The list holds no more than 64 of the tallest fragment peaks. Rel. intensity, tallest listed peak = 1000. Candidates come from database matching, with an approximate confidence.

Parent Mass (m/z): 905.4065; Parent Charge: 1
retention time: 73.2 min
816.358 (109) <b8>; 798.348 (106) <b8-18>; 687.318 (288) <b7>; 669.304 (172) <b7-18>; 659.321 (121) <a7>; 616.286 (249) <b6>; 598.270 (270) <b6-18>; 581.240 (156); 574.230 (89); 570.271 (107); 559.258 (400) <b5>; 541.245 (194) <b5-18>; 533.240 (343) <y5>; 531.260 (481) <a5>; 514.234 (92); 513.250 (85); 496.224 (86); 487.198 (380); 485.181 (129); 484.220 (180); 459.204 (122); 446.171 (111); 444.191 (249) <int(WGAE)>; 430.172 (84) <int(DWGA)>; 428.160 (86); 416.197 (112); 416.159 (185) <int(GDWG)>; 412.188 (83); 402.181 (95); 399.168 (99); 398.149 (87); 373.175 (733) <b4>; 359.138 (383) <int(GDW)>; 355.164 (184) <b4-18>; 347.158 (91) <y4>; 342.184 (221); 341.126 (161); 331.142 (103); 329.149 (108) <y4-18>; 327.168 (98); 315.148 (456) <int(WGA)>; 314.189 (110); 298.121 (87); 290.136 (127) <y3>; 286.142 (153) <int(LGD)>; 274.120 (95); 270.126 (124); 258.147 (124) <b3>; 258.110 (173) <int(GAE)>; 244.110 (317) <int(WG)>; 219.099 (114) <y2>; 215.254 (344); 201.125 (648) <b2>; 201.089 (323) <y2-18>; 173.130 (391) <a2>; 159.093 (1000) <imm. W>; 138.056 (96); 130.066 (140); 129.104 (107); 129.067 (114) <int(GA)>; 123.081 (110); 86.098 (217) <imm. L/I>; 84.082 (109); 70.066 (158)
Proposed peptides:
1. SLGDWGAEA | 99%
Theoretical neutral mass: 904.3927 Da; Error: +7.2 ppm; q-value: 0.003; Protein match: Metalloproteinase inhibitor 3 (TIMP3, P35625)

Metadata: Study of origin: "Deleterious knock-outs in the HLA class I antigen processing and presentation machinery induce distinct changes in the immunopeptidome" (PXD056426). The biological material was derived from Homo sapiens. The sample: strain: HAP1; material: cultured cells; extract: HLA class I immunopeptides (W6/32 immunoprecipitation). Sample preparation did not include digestion with a protease. Fragmentation: HCD; instrument: Q Exactive HF.